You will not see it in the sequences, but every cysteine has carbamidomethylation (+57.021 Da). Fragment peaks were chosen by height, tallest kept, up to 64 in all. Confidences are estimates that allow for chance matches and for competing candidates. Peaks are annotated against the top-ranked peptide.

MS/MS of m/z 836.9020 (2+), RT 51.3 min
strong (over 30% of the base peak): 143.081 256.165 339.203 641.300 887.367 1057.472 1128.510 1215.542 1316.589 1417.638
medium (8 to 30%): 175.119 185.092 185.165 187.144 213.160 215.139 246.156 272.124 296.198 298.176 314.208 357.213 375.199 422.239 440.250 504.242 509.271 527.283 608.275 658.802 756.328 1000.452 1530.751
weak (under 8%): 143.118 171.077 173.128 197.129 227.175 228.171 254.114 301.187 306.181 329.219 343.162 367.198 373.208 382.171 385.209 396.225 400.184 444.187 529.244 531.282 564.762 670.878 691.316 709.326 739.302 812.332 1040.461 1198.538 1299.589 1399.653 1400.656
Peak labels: {"y1+ +R": 175.119, "y2+ +A": 246.156, "y3+ +E": 375.199, "y4+ +E": 504.242, "y5+ +H": 641.300, "y6+ +D": 756.328, "y7+ +M": 887.367, "y7++": 444.187, "y8+ +I": 1000.452, "y9+ +G": 1057.472, "y9++": 529.244, "y10+ +A": 1128.510, "y10++": 564.762, "y11+ +S": 1215.542, "y11++": 608.275, "y12+ +T": 1316.589, "y12++": 658.802, "y13+ +T": 1417.638, "y13++": 709.326, "b1+ +[Carbamyl]-V": 143.081, "b2+ +L": 256.165, "b3+ +T": 357.213, "y6-NH3+": 739.302, "b3-H2O+": 339.203, "b4-H2O+": 440.250, "b5-H2O+": 527.283, "a2+": 228.171, "a3+": 329.219, "int. LT-CO": 187.144, "int. LT-H2O": 197.129, "int. LT": 215.139}
Peptide call: [Carbamyl]-VLTTSAGIMDHEEAR (0.99)
Mods: carbamylation on the N-terminus
Chemical formula: C68H113N21O26S
Matched intensity: 79%
Taxon: Homo sapiens
Observed mass: 1671.789 Da
Stretches of unproven order: none

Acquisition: In terms of species, the sample is from Homo sapiens. Sample details: clinical group: histologically normal; time: adult; material: monocytes; extract: basic reversed-phase peptide fractionation; method: basic reversed-phase fractionation, LTQ Orbitrap Elite; fraction: 05. Ions fragmented via HCD.